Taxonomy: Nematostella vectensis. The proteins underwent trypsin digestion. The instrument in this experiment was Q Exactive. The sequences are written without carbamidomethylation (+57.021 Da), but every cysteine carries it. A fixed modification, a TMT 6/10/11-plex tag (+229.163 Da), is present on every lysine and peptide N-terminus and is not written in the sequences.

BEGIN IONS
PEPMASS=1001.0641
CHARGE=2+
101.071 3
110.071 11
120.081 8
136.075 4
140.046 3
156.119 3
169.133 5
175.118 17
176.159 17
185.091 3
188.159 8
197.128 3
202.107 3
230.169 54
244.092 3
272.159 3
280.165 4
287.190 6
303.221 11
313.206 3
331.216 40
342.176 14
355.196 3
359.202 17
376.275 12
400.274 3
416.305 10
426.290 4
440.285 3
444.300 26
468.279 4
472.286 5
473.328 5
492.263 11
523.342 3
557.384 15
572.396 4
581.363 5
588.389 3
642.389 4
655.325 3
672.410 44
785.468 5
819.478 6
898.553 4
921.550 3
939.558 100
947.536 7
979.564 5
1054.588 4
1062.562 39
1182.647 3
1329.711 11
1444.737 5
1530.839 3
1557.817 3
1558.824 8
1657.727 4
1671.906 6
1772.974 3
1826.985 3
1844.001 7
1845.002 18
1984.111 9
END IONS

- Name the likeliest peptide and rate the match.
  TILDFQDPVTGLLPSR (confidence 99%)

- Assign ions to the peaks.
  101.071 (immonium Q); 120.081 (immonium F); 169.133 (int(PV-28)); 175.118 (y1); 185.091 (int(PS)); 197.128 (int(PV)); 230.169 (whole tag); 244.092 (int(QD)); 272.159 (int(TGL)); 303.221 (a1); 331.216 (b1); 342.176 (y3-17); 355.196 (int(PVTG)); 359.202 (y3); 416.305 (a2); 426.290 (b2-18); 444.300 (b2); 468.279 (int(PVTGL)); 472.286 (y4); 557.384 (b3); 581.363 (int(PVTGLL)); 642.389 (y6); 672.410 (b4); 819.478 (b5); 921.550 (y9-18); 939.558 (y9); 947.536 (b6); 1054.588 (y10); 1062.562 (b7); 1182.647 (y11); 1329.711 (y12); 1444.737 (y13); 1557.817 (y14)

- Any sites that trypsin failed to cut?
  Zero missed sites.

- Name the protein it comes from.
  Phosphorylase b kinase regulatory subunit (NEMVEDRAFT_v1g191111, A7SLK1), residues 21 to 36.